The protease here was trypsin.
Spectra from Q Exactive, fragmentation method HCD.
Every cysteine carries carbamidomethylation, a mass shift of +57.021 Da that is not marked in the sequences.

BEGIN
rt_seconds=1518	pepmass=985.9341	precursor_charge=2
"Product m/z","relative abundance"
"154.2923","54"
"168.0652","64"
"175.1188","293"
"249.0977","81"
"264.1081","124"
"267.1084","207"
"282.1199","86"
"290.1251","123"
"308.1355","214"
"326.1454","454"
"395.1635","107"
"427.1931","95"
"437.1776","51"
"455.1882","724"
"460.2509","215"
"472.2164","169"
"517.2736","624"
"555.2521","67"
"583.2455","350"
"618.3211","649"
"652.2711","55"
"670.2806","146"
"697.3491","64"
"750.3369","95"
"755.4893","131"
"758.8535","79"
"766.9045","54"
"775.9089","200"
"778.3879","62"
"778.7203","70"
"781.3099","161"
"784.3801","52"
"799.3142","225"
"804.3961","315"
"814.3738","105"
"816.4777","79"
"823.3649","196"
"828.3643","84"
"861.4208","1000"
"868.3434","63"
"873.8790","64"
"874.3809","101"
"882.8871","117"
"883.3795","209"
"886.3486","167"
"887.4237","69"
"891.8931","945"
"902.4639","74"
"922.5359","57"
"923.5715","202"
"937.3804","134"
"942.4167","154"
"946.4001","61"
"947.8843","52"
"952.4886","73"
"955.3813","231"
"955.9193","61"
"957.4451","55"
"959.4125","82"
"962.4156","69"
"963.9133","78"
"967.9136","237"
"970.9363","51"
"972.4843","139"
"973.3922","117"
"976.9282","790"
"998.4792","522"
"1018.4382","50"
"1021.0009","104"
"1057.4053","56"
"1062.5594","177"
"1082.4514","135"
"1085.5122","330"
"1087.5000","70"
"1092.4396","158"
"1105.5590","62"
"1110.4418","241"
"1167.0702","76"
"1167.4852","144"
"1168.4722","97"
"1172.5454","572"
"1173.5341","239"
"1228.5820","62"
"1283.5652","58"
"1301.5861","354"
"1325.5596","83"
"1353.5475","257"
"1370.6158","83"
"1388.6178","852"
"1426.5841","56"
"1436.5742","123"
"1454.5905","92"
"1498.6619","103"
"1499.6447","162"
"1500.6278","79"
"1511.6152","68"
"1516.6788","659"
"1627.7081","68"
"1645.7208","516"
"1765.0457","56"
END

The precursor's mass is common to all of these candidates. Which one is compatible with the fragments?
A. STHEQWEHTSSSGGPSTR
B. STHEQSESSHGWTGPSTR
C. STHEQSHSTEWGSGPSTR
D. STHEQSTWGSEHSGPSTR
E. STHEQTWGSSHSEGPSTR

Which one? B, STHEQSESSHGWTGPSTR. Matched b and y ion counts: 15 for A, 27 for B, 17 for C, 18 for D and 17 for E.

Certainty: confident, 99%
Peak labels: 175.12 -> y1, 249.10 -> internal HE-18, 264.11 -> internal SHG-18, 267.11 -> internal HE, 282.12 -> internal SHG, 308.14 -> b3-18, 326.15 -> b3, 427.19 -> a4, 437.18 -> b4-18, 455.19 -> b4, 460.25 -> y4, 517.27 -> y5, 555.25 -> a5, 583.25 -> b5, 618.32 -> y6, 652.27 -> b6-18, 670.28 -> b6, 781.31 -> b7-18, 799.31 -> b7, 804.40 -> y7, 823.36 -> y15^2, 861.42 -> y8, 868.34 -> b8-18, 882.89 -> y16-18^2, 883.38 -> y16-17^2, 886.35 -> b8, 891.89 -> y16^2, 942.42 -> y17^2, 955.38 -> b9-18, 973.39 -> b9, 976.93 -> p-18^2, 998.48 -> y9, 1082.45 -> a10, 1085.51 -> y10, 1092.44 -> b10-18, 1110.44 -> b10, 1172.55 -> y11, 1283.57 -> y12-18, 1301.59 -> y12, 1353.55 -> b12, 1370.62 -> y13-18, 1388.62 -> y13, 1436.57 -> b13-18, 1454.59 -> b13, 1498.66 -> y14-18, 1499.64 -> y14-17, 1511.62 -> b14, 1516.68 -> y14, 1627.71 -> y15-18, 1645.72 -> y15